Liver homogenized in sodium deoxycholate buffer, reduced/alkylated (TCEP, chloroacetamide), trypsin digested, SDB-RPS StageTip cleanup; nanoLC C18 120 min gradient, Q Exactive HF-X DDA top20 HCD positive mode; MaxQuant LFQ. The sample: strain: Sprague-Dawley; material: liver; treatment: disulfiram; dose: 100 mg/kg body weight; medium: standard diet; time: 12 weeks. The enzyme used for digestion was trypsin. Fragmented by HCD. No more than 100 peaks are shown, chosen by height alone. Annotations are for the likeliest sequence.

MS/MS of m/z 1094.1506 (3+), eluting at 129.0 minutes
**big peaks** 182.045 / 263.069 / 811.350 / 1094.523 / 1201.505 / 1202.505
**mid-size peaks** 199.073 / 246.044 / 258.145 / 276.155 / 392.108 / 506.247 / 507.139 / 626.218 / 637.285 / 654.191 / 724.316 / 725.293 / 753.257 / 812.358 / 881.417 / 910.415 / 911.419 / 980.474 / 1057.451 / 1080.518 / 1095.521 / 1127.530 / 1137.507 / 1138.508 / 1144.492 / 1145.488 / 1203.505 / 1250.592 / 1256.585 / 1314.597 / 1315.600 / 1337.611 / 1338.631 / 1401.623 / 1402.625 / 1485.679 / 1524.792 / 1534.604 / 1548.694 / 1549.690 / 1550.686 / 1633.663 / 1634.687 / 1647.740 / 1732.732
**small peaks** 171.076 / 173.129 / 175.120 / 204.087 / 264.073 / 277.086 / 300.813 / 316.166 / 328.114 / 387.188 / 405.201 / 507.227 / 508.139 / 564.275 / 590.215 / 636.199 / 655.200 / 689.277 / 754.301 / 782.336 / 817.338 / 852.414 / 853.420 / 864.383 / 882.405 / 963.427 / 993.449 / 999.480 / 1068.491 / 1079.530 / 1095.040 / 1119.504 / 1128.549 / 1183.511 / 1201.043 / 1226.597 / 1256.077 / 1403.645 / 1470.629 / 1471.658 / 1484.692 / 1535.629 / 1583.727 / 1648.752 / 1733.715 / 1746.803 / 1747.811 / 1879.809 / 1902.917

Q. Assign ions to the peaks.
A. {"199.073": "b2-CH4SO", "258.145": "y2-H2O", "263.069": "b2", "264.073": "b2 isotope", "276.155": "y2", "277.086": "internal-M[Oxidation]E", "328.114": "b3-CH4SO", "387.188": "y3-H2O", "392.108": "b3", "405.201": "y3", "506.247": "y4", "507.139": "b4", "508.139": "b4 isotope", "636.199": "b5-H2O", "637.285": "y5", "689.277": "b6-CH4SO", "724.316": "y6", "811.350": "y7", "812.358": "y7 isotope", "817.338": "b15++", "910.415": "y8", "911.419": "y8 isotope", "993.449": "y9-CH4SO", "1057.451": "y9", "1137.507": "y11-CH4SO", "1138.508": "y11-CH4SO isotope", "1144.492": "y10", "1145.488": "y10 isotope", "1201.505": "y11", "1202.505": "y11 isotope", "1203.505": "y11 2nd isotope", "1250.592": "y12-CH4SO", "1256.077": "y24-NH3++", "1256.585": "y24-NH3++ isotope", "1314.597": "y12", "1315.600": "y12 isotope", "1401.623": "y13", "1402.625": "y13 isotope", "1484.692": "y14-CH4SO", "1534.604": "b14", "1548.694": "y14", "1549.690": "y14 isotope", "1550.686": "y14 2nd isotope", "1633.663": "b15", "1647.740": "y15", "1648.752": "y15 isotope", "1732.732": "b16", "1746.803": "y16", "1747.811": "y16 isotope", "1879.809": "b17", "1902.917": "y18"}

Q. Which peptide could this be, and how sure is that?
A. DM[Oxidation]EDFVQSSGEHGVVVFSLGSM[Oxidation]VSSMTEEK
Reliability: very high, 99%